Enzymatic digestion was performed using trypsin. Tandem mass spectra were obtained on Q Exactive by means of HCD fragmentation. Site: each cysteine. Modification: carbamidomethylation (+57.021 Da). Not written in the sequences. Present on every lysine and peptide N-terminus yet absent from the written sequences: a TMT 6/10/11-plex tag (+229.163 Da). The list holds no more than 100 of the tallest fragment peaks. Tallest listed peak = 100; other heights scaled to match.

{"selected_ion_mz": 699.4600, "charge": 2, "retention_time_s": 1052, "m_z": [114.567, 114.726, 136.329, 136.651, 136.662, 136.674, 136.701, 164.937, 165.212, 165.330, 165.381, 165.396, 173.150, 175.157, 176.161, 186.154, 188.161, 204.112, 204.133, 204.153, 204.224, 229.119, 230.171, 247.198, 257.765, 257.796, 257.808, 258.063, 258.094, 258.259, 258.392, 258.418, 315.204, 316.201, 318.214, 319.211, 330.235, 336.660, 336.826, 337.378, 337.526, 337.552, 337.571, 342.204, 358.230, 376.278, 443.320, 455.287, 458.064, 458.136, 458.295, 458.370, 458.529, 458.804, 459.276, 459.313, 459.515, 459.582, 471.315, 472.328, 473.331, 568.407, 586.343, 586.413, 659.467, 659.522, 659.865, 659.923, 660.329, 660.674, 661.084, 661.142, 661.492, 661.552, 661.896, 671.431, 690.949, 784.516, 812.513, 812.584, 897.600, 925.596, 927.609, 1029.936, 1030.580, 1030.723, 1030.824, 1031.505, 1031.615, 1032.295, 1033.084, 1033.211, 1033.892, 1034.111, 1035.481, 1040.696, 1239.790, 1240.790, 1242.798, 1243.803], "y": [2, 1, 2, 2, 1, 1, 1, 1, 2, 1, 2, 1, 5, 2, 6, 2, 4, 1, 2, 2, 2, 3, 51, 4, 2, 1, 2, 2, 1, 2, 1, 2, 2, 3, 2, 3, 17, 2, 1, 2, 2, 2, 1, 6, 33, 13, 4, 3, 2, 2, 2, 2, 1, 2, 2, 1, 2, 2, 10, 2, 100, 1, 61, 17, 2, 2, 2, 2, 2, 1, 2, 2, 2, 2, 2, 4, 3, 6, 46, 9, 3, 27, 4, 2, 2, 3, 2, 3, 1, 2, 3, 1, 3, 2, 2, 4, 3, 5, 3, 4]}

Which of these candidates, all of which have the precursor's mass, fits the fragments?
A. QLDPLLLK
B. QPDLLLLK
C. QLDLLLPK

C = QLDLLLPK.

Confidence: 0.99
Ion assignments: 229.119 (internal LD); 230.171 (tag ion); 330.235 (a1); 342.204 (internal LDL); 358.230 (b1); 376.278 (y1); 443.320 (a2); 455.287 (internal LDLL); 471.315 (b2); 473.331 (y2); 568.407 (y3-H2O); 586.343 (b3); 586.413 (y3); 690.949 (prec-NH3²⁺); 784.516 (a5); 812.513 (b5); 812.584 (y5); 897.600 (a6); 925.596 (b6); 927.609 (y6); 1040.696 (y7)